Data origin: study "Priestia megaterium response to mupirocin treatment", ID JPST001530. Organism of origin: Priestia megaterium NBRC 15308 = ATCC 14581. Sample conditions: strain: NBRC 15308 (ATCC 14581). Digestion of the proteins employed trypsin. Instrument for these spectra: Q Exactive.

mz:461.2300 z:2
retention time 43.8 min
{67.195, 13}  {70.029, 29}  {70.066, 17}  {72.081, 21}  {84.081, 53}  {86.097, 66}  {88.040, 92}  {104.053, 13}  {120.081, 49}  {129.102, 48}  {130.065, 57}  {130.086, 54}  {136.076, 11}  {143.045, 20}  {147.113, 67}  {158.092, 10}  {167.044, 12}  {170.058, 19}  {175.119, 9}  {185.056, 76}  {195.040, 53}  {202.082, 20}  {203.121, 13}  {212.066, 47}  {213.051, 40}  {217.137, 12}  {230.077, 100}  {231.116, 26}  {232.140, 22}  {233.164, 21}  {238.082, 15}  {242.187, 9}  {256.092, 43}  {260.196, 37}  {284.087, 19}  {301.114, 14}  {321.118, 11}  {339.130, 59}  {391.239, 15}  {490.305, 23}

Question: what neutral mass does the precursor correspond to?
Subtract 1.00728 from the m/z and multiply the result by 2: 920.445 Da.

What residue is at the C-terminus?
Lysine [K].

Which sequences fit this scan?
{"DNAMVMLK": "99%"}

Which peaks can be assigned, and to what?
230.077: b2, 88.040: a1, 147.113: y1, 86.097: imm. L/I, 130.086: y1-NH3, 84.081: imm. K-NH3, 129.102: y1-H2O, 212.066: b2-H2O, 213.051: b2-NH3, 260.196: y2, 231.116: int MV, 490.305: y4, 72.081: imm. V, 202.082: a2, 284.087: b3-NH3, 391.239: y3, 301.114: b3, 104.053: imm. M, 203.121: int MV-CO, 242.187: y2-H2O

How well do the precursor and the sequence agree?
We calculate m/z 461.2303, so the error is -0.6 ppm.

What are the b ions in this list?
b2 and b3.

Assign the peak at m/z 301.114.
m/z 301.114 is labelled b3, which refers to the first 3 residues (DNA), charge 1+.

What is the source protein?
Squalene/phytoene synthase family protein (BG04_787, A0A0B6AV82), residues 9 to 16.